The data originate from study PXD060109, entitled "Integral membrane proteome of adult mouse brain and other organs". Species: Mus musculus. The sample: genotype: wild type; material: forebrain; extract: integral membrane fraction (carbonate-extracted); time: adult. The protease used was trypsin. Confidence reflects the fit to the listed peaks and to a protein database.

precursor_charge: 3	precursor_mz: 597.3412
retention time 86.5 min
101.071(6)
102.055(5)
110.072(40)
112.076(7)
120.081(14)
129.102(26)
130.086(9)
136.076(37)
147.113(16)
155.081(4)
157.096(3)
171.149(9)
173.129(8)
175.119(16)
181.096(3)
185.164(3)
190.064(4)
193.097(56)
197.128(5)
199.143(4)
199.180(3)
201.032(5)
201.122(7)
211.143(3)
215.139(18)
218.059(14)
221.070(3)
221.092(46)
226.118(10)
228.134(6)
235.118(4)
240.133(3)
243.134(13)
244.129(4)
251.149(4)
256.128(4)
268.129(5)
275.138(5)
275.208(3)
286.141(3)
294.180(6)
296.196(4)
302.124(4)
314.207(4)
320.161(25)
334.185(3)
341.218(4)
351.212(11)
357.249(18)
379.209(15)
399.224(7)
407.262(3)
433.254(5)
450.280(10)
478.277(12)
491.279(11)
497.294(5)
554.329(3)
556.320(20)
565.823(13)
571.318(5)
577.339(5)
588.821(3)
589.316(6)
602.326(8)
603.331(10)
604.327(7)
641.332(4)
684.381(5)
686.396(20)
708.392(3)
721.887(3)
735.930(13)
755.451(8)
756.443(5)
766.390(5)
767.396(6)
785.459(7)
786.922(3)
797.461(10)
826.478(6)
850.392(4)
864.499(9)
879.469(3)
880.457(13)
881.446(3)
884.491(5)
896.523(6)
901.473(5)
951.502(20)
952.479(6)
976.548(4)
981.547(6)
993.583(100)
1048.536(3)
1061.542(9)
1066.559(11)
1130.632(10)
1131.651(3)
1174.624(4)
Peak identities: 175.119 is y1 +R | 556.320 is y5 | 684.381 is y6 +Q | 797.461 is y7 +I | 896.523 is y8 +V | 993.583 is y9 +P | 497.294 is y9++ | 1130.632 is y10 +H | 565.823 is y10++ | 686.396 is y13++ +GAI | 735.930 is y14++ +V | 785.459 is y15++ +V | 221.092 is b2 +GY | 320.161 is b3 +V | 399.224 is b8++ | 976.548 is y9-NH3 | 193.097 is a2 | 129.102 is internal-VG-CO | 157.096 is internal-VG | 171.149 is internal-VV-CO | 197.128 is internal-PV | 199.143 is internal-VV | 226.118 is internal-QP | 228.134 is internal-VGA | 235.118 is internal-HP | 251.149 is internal-IH | 334.185 is internal-HPV | 341.218 is internal-VIQ | 379.209 is internal-GAIH | 101.071 is Imm-Q | 110.072 is Imm-H | 136.076 is Imm-Y
Matches:
  GYVVGAIHPVIQPVGQR (very high)
Error: +1.1 ppm | Bond coverage: 10 of 16 | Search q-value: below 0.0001 | Observed mass: 1789.002 Da
Further peaks fit a co-eluting peptide: KDSPNVFLFK, 2+, precursor 597.83. Ions: 147.113 is y1 | 244.129 is b2 | 294.180 is y2 | 407.262 is y3 | 554.329 is y4 | 864.499 is y7 | 901.473 is b8 | 1066.559 is y9